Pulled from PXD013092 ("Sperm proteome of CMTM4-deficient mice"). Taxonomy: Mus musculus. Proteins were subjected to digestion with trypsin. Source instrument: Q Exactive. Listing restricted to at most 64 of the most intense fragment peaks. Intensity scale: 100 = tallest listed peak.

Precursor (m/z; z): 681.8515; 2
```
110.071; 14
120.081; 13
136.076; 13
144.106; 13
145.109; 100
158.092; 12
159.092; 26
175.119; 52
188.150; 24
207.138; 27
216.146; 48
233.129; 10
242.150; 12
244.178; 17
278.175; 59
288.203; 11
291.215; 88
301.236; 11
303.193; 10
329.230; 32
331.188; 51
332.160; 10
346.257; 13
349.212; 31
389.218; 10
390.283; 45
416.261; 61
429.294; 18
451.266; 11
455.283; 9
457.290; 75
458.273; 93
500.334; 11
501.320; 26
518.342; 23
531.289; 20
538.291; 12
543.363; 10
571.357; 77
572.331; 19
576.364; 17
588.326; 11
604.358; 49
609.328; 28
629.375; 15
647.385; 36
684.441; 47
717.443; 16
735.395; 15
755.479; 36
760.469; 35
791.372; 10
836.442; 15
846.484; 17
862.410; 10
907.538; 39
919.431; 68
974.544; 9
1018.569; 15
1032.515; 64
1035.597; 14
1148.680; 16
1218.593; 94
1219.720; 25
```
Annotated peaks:
175.119 y1 +R
288.203 y2 +L
416.261 y3 +Q
531.289 y4 +D
791.372 y6 +ME
862.410 y7 +A
919.431 y8 +G
1032.515 y9 +I
331.188 b1 +(itraq4)-W
572.331 b4 +IGA
158.092 y1-NH3
303.193 a1
242.150 internal IGA
159.092 imm. W
145.109 whole tag
Possible sequences: {"(itraq4)-WIGAMEDQLR": 0.99}
Modifications: an iTRAQ 4-plex tag on the N-terminus | Formula: C57[13C]3H95N16[15N]O17S | Theoretical neutral mass: 1361.6884 Da | Precursor error: +0.1 ppm | Explained intensity: 27% | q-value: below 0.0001 | Protein: Spectrin beta chain, erythrocytic (Sptb, P15508) | Protein's organism: Mus musculus | Order not shown by the fragments: M5-E6